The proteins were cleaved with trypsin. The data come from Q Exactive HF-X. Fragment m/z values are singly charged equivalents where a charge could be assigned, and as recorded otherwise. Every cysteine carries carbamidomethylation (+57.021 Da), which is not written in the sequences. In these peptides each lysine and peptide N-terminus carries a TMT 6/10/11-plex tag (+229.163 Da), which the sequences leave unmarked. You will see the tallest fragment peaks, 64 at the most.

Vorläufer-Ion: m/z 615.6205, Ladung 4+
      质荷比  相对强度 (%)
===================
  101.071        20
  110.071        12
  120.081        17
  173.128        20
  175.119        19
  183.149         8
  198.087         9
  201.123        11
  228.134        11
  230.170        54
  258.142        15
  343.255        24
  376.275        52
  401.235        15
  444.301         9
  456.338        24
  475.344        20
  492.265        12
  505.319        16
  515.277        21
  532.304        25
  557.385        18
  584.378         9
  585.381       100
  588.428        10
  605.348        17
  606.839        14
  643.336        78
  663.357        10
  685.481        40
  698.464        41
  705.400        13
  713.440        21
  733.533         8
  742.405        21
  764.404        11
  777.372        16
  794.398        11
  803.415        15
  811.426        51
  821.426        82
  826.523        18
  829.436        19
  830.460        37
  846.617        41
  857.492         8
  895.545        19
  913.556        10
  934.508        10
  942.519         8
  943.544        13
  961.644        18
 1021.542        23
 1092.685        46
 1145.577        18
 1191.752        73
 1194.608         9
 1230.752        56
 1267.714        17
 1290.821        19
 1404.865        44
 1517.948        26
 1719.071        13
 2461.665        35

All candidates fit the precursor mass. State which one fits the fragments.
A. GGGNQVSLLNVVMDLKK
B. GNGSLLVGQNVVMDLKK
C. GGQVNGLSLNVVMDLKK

Choose A, GGGNQVSLLNVVMDLKK. b and y ions that find a matching peak: 15 for A, 9 for B and 11 for C.

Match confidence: 99%
Assignments:
643.336  b5
1191.752  y6
230.170  intact tag
376.275  y1
811.426  b7-H2O
1092.685  y5
1404.865  y8
846.617  y3
1517.948  y9
742.405  b6
515.277  b4
101.071  immonium Q
829.436  b7
1290.821  y7
961.644  y4
401.235  b3
733.533  y2
942.519  b8